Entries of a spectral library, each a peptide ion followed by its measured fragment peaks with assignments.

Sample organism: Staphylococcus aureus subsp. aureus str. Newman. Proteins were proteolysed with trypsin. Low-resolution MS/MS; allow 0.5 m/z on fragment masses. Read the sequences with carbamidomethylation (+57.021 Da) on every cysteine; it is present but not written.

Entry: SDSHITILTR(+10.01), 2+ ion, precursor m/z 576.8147
> 179.1 2
> 185.2 1
> 195.2 1
> 197.2 2
> 199.2 1
> 201.2 2
> 208.2 1
> 209.2 4
> 213.2 1
> 216.3 1
> 218.2 1
> 223.2 2
> 225.1 9
> 226.3 1
> 235.1 1
> 237.1 7
> 240.2 2
> 242.2 1
> 248.1 2
> 251.2 2
> 268.2 2 [y2-H2O+]
> 286.2 2 [y2+]
> 290.2 3 [b3+]
> 301.3 2
> 308.2 3
> 318.2 7
> 338.2 8
> 381.3 5 [y3-H2O+]
> 384.6 4
> 389.5 4
> 399.3 18 [y3+]
> 409.2 8 [b4-H2O+]
> 427.2 21 [b4+]
> 430.4 5
> 432.4 21 [y7++]
> 466.9 13 [y8-H2O++]
> 475.9 84 [y8++]
> 512.4 26 [y4+]
> 540.3 47 [b5+]
> 554.6 26
> 558.5 56
> 559.5 61
> 564.8 23
> 567.7 100 [parent-H2O++]
> 568.4 23
> 612.5 9
> 613.5 89 [y5+]
> 616.0 6
> 618.6 9
> 623.4 6 [b6-H2O+]
> 641.5 6 [b6+]
> 642.5 8
> 683.1 6
> 697.5 6
> 701.4 6
> 703.5 8
> 725.7 7
> 726.6 50 [y6+]
> 727.6 7 [y6+ isotope]
> 736.6 9
> 754.5 8 [b7+]
> 765.0 18
> 765.7 14
> 817.6 6
> 832.5 4
> 844.7 9
> 845.7 4
> 861.6 3
> 863.6 3 [y7+]
> 867.7 4
> 896.7 9
> 915.7 3
> 916.6 32
> 917.6 3
> 949.6 3
> 950.7 4 [y8+]
> 957.7 3
> 967.6 5
> 968.6 5
> 1006.7 3
> 1014.7 4
> 1015.9 7
> 1020.6 2
> 1080.7 1
> 1102.9 2
> 1103.9 1
Match confidence: 0.99

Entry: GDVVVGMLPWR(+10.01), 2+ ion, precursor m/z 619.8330
> 185.3 1
> 186.2 1
> 199.2 1
> 201.1 2
> 227.2 2
> 251.2 1
> 272.2 7 [b3+]
> 298.3 1
> 299.3 1
> 325.3 2
> 326.3 3
> 343.2 5 [a4+]
> 353.0 2
> 370.6 2
> 371.2 22 [b4+ or y2+]
> 373.3 2
> 410.5 3
> 425.4 4
> 433.1 4
> 442.3 10 [a5+]
> 467.3 8
> 468.3 67 [y3+]
> 470.3 30 [b5+]
> 486.2 4
> 497.7 4
> 524.5 3
> 527.3 12 [b6+]
> 533.9 5 [y9++]
> 548.6 6
> 581.4 31 [y4+]
> 585.0 7
> 597.7 7
> 601.5 13
> 602.4 12
> 607.6 20
> 610.7 15 [parent-H2O++]
> 658.4 23 [b7+]
> 672.8 4
> 684.5 4
> 698.3 3
> 712.5 18 [y5+]
> 753.6 5 [b8-H2O+]
> 758.8 7
> 759.7 6
> 768.6 9
> 769.5 100 [y6+]
> 770.8 9
> 771.5 61 [b8+]
> 811.2 4
> 821.8 4
> 828.8 75
> 829.7 12
> 836.3 10
> 867.7 4
> 868.6 43 [y7+]
> 900.1 2
> 919.6 2
> 925.4 1
> 962.4 1
> 967.6 7 [y8+]
> 974.8 2
> 978.7 2
> 992.7 2
> 994.7 3
> 1021.9 1
> 1048.8 1
> 1053.9 1
> 1054.7 3 [b10+]
> 1076.6 1
Match confidence: 0.99

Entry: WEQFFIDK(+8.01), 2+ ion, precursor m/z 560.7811
> 170.1 3
> 216.0 4
> 225.0 3
> 253.2 2 [y2-NH3+]
> 270.2 5 [y2+]
> 271.1 2
> 288.1 3 [a2+]
> 299.1 5
> 302.2 2
> 316.1 9 [b2+]
> 346.2 1
> 383.4 2 [y3+]
> 403.3 1
> 427.2 3 [b3-NH3+]
> 444.3 4 [b3+]
> 470.5 2
> 478.6 2
> 488.3 5
> 489.3 3
> 525.5 3
> 530.3 5 [y4+]
> 538.2 4
> 542.4 13
> 543.3 67
> 544.3 10
> 548.4 3
> 552.2 100 [parent-H2O++]
> 611.6 1
> 625.5 6
> 632.2 1
> 652.3 1
> 676.0 2
> 677.4 14 [y5+]
> 682.2 1
> 695.7 2
> 726.2 2
> 733.5 2
> 735.2 1
> 738.5 3 [b5+]
> 739.6 3
> 787.4 3 [y6-H2O+]
> 788.4 5 [y6-NH3+]
> 804.6 5
> 805.5 39 [y6+]
> 809.5 1
> 851.5 3 [b6+]
> 916.5 3 [y7-H2O+]
> 934.5 10 [y7+]
> 949.5 1
> 956.5 2
> 966.6 3 [b7+]
> 989.6 1
> 990.5 2
Match confidence: 0.99